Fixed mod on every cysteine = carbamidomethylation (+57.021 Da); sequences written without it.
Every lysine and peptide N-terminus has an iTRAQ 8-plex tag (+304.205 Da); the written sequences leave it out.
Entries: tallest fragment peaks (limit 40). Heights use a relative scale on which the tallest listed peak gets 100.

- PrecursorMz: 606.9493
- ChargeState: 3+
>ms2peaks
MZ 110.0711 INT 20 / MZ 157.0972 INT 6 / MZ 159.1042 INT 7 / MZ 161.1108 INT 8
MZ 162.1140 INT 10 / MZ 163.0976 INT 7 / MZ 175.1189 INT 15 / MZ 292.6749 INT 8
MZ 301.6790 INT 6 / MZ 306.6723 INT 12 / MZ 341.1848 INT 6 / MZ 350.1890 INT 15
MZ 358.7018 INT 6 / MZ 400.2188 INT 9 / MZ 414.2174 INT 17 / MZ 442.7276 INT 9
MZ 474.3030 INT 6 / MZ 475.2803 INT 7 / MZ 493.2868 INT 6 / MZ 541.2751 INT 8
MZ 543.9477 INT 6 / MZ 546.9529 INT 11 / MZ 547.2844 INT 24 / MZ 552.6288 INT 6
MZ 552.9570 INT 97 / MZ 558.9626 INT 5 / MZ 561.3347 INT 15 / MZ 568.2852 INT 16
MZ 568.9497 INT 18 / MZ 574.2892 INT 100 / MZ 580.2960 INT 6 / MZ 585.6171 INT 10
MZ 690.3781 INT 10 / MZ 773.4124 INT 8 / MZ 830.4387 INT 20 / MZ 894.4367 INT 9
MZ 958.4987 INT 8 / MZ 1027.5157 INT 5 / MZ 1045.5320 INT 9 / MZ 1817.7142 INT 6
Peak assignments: 175.1189: y1; 474.3030: y4; 561.3347: y5; 690.3781: y6; 894.4367: y8; 493.2868: b2; 773.4124: y7-CH4SO; 830.4387: y8-CH4SO; 958.4987: y9-CH4SO; 475.2803: b2-H2O; 306.6723: b3-H2O++; 350.1890: b4-H3PO4++; 414.2174: b5-H3PO4++; 442.7276: b6-H3PO4++; 574.2892: precursor-H3PO4+++; 585.6171: precursor-CH4SO+++; 110.0711: immonium H
Peptide: STHS(+79.97)QGM(+15.99)ESSVLR
Estimated confidence: 45%
Close rivals: S(+79.97)THSQGM(+15.99)ESSVLR 35%; ST(+79.97)HSQGM(+15.99)ESSVLR 15%
The fragments leave the site open.
Precursor neutral mass: 1817.826 Da

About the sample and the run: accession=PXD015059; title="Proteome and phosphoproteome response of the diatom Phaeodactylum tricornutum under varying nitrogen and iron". The biological material was derived from Phaeodactylum tricornutum. Conditions of this sample: material: cells; fraction: fraction 1. Instrument: LTQ Orbitrap Velos.